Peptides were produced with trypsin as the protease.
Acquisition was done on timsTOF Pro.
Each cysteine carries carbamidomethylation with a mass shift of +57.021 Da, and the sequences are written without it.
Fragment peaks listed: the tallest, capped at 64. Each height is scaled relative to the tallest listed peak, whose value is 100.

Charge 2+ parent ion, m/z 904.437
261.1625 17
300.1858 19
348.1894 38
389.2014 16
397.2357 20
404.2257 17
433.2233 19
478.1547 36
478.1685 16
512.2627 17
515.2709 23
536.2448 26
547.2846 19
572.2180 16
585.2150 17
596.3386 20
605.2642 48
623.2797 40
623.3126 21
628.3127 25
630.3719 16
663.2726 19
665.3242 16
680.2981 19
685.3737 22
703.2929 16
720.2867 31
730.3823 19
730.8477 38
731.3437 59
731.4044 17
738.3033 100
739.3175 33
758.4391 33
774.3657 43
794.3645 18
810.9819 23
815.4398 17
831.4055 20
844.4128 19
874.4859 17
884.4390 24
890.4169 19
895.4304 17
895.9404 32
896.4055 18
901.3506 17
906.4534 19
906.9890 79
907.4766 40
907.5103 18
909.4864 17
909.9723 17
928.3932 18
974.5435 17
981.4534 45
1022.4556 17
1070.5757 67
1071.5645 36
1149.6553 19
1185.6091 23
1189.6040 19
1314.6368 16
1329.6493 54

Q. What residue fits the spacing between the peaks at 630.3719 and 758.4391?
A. The residue matching the gap of 128.0672 is glutamine (Q), residue mass 128.0586.

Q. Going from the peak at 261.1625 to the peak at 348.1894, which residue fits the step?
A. Taking the difference yields 87.0269, in agreement with serine (S), residue mass 87.0320.

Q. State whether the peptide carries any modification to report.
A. No modification to report.

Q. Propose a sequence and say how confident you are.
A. {"FLSMGSDPTNQIDALAK": "confident"}

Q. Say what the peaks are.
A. b2+ 261.1625; b3+ 348.1894; b5+ 536.2448; b6-H2O+ 605.2642; b6+ 623.2797; y12-NH3++ 628.3127; y6+ 630.3719; y13++ 665.3242; b7-H2O+ 720.2867; y14++ 730.8477; y14++ isotope 731.3437; b7+ 738.3033; y7+ 758.4391; y15++ 774.3657; parent-H2O++ 895.4304; parent-NH3++ 895.9404; y10+ 1070.5757; y11+ 1185.6091; y13+ 1329.6493

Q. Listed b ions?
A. b2, b3, b5, b6 and b7.

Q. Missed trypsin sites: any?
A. None were missed.